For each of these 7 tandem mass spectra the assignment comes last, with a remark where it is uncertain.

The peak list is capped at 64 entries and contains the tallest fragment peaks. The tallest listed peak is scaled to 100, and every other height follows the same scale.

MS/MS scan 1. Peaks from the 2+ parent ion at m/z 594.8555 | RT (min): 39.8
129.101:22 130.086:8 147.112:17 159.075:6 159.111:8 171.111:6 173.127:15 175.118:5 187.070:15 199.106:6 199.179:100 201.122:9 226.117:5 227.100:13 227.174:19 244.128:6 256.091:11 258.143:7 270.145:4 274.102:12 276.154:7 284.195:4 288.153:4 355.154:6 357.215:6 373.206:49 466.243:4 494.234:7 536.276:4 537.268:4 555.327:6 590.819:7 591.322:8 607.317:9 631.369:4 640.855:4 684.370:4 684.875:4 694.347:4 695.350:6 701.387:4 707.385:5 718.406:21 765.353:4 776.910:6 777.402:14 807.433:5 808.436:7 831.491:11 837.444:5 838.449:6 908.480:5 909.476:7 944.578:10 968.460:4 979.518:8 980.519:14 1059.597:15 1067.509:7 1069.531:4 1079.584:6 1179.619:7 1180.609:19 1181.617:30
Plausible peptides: {"KDLISLETLR at M+1": "90%"}
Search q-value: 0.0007 | Protein: DNA replication licensing factor MCM7 (mcm-7, O16297) | Position in protein: 561-570 | Order taken from the database: L6-L9
Explained peaks:
* 175.118 = y1
* 226.117 = b2-H2O
* 227.100 = b2-NH3
* 244.128 = b2
* 357.215 = b3
* 631.369 = y5
* 701.387 = y6-NH3
* 718.406 = y6
* 831.491 = y7
* 944.578 = y8
* 1059.597 = y9

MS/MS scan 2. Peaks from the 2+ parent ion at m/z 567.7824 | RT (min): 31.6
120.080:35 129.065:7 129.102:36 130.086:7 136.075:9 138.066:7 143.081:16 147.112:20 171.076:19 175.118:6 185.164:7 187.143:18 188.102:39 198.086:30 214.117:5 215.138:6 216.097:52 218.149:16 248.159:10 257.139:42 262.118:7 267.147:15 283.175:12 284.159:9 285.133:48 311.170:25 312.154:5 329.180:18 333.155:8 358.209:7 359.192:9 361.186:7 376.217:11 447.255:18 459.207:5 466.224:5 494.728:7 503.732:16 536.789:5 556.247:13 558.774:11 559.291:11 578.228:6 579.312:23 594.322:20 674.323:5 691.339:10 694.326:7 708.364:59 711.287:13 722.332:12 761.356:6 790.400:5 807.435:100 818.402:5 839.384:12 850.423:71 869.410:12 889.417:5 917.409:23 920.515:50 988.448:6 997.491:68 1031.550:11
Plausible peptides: {"HFGVDIPEAK with a sodium ion in place of a proton (+21.982 Da) (unlocalised)": "90%"}
Protein: Thioredoxin domain-containing protein (txdc-12.1, Q9NA78) | Position in protein: 160-169
Explained peaks:
* 120.080 = imm(F)
* 129.102 = y1-H2O
* 130.086 = y1-NH3
* 147.112 = y1
* 218.149 = y2
* 257.139 = a2
* 285.133 = b2
* 459.207 = b8²⁺
* 466.224 = y4
* 494.728 = b9²⁺
* 556.247 = b5
* 558.774 = prec-H2O²⁺
* 579.312 = y5
* 850.423 = y8
* 889.417 = a8
* 917.409 = b8
* 988.448 = b9
* 997.491 = y9

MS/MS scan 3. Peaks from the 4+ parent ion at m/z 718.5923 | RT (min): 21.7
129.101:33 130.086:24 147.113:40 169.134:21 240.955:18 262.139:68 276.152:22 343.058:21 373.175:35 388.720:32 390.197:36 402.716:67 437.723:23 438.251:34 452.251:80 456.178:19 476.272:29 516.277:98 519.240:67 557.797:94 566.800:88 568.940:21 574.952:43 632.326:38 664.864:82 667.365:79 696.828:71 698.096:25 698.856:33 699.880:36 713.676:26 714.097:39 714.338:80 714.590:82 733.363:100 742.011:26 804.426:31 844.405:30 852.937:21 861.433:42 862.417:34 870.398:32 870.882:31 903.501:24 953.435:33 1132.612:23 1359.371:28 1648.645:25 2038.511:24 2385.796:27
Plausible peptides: {"RPYIHHVQTPVC[Trioxidation]KDC[Carbamidomethyl]QQTLEQDK": "90%"}
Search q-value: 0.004 | Protein: Vitellogenin-6 (vit-6, P18948) | Position in protein: 221-243 | Order taken from the database: R1-H5, P10-V11, K13-D14, C15-Q16
Explained peaks:
* 129.101 = y1-H2O
* 130.086 = y1-NH3
* 147.113 = y1
* 262.139 = y2
* 373.175 = y3-NH3
* 390.197 = y3
* 402.716 = b6²⁺
* 452.251 = b7²⁺
* 516.277 = b8²⁺
* 519.240 = y4
* 557.797 = b9-H2O²⁺
* 566.800 = b9²⁺
* 574.952 = b14³⁺
* 632.326 = y5
* 664.864 = b11²⁺
* 667.365 = b5
* 696.828 = y11²⁺
* 713.676 = b17³⁺
* 714.097 = prec-H2O⁴⁺
* 714.338 = prec-NH3⁴⁺
* 714.590 = prec-NH3⁴⁺ 13C
* 733.363 = y6
* 804.426 = b6
* 844.405 = y7-NH3
* 861.433 = y7
* 903.501 = b7
* 1132.612 = b9

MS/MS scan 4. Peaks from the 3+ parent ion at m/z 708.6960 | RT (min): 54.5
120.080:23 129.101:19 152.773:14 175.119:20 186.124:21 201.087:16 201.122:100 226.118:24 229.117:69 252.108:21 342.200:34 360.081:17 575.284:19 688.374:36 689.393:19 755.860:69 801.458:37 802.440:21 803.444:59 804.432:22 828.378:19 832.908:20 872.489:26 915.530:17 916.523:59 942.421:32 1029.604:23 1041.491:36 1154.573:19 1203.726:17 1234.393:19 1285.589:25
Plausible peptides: {"DLIVATPQMIVNLC[Carbamidomethyl]NEHR at M+1": "99%"}
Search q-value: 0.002 | Protein: Dicer-related helicase (drh-1, G5EDI8) | Position in protein: 390-407 | Order taken from the database: D1-L2, V4-T6, P7-M9, L13-H17
Explained peaks:
* 175.119 = y1
* 201.122 = a2
* 226.118 = internal PQ
* 229.117 = b2
* 342.200 = b3
* 755.860 = y12²⁺
* 828.378 = y6
* 832.908 = y14-H2O²⁺
* 942.421 = y7
* 1041.491 = y8
* 1154.573 = y9

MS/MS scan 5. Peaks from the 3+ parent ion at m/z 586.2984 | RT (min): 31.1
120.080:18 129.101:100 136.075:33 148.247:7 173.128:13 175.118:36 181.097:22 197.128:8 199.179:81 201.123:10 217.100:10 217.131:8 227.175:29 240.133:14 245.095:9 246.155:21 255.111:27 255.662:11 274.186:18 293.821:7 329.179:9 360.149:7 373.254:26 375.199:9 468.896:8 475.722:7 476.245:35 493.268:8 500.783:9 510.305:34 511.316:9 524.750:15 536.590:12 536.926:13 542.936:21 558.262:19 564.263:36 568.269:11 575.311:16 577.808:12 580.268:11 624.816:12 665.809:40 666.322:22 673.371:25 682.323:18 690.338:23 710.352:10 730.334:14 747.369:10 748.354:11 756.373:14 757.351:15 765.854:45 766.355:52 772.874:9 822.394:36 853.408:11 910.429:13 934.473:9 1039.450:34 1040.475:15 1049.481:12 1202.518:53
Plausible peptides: {"ILAEKYE[Carbamidomethyl]YDVTEAR": "55%", "ILAEKYEYD[Carbamidomethyl]VTEAR": "15%"}
Explained peaks, assuming the first:
* 136.075 = imm(Y)
* 173.128 = internal VT-CO
* 175.118 = y1
* 199.179 = a2
* 201.123 = internal VT
* 227.175 = b2
* 246.155 = y2
* 329.179 = internal AEK
* 375.199 = y3
* 476.245 = y4
* 575.311 = y5
* 665.809 = y10²⁺
* 690.338 = y6
* 730.334 = y11²⁺
* 765.854 = y12²⁺
* 766.355 = y12²⁺ 13C
* 822.394 = y13²⁺
* 853.408 = y7
* 1202.518 = y9

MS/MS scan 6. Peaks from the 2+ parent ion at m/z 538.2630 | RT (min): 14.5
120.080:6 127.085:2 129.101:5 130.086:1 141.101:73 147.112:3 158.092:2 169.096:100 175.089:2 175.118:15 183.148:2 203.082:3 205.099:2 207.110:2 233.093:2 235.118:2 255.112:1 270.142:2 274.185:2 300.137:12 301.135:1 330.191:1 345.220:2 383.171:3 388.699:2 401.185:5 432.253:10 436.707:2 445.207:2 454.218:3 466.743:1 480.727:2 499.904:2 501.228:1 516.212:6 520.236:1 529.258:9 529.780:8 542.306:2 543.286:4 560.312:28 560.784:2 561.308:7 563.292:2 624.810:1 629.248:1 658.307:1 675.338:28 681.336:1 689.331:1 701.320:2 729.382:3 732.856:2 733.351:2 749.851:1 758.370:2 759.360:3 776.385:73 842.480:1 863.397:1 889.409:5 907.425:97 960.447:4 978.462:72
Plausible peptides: {"PAMTDQSAVR": "99%"}
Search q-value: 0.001 | Order taken from the database: none
Explained peaks:
* 141.101 = a2
* 158.092 = y1-NH3
* 169.096 = b2
* 175.089 = internal AM-CO
* 175.118 = y1
* 203.082 = internal AM
* 205.099 = internal MT-CO
* 233.093 = internal MT
* 274.185 = y2
* 300.137 = b3
* 345.220 = y3
* 383.171 = b4-H2O
* 388.699 = y7²⁺
* 401.185 = b4
* 432.253 = y4
* 445.207 = y8-H2O²⁺
* 454.218 = y8²⁺
* 480.727 = y9-H2O²⁺
* 516.212 = b5
* 529.258 = prec-H2O²⁺
* 542.306 = y5-H2O
* 543.286 = y5-NH3
* 560.312 = y5
* 658.307 = y6-NH3
* 675.338 = y6
* 758.370 = y7-H2O
* 759.360 = y7-NH3
* 776.385 = y7
* 889.409 = y8-H2O
* 907.425 = y8
* 960.447 = y9-H2O
* 978.462 = y9

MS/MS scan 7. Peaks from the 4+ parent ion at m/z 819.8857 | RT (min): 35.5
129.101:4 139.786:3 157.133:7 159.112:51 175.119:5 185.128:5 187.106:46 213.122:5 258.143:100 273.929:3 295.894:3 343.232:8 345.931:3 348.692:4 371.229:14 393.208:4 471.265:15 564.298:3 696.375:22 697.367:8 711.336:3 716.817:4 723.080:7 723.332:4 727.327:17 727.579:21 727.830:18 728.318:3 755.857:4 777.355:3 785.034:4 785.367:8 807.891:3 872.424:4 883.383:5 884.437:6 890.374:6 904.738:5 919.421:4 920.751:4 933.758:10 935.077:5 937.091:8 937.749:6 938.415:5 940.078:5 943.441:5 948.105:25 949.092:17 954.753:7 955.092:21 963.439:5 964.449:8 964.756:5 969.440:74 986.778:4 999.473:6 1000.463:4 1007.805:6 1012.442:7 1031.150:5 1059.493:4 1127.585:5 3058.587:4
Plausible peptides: {"SVALPP[Oxidation]GMQQIDEEETTVADKDSTPQPQAR and a sodium ion in place of a proton (+21.982 Da), position not fixed by the fragments": "20%", "SVALPPGM[Oxidation]QQIDEEETTVADKDSTPQPQAR plus a sodium ion in place of a proton (+21.982 Da), site not determined": "15%"}
Explained peaks, assuming the first:
* 157.133 = internal AL-CO
* 159.112 = a2
* 175.119 = y1
* 185.128 = internal AL
* 187.106 = b2
* 258.143 = b3
* 343.232 = a4
* 348.692 = y6²⁺
* 371.229 = b4
* 471.265 = y4
* 564.298 = y10²⁺
* 696.375 = y6
* 872.424 = y16²⁺
* 937.091 = y25³⁺
* 969.440 = y26³⁺
* 999.473 = y9
* 1127.585 = y10

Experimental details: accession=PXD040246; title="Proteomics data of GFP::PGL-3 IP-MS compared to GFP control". Organism of origin: Caenorhabditis elegans. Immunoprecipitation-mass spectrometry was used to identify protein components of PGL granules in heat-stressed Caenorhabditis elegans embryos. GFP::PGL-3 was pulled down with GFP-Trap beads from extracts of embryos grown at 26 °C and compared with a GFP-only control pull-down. Embryo extracts incubated with GFP-Trap beads, washed, boiled in SDS buffer, SDS-PAGE and in-gel digestion; nanoLC (C18, 73-min gradient) on Orbitrap Exploris 480 with FAIMS Pro (CV -45/-65), DDA, label-free quantification. For digestion, trypsin was used. Fragment spectra were generated by HCD and measured on Orbitrap Exploris 480.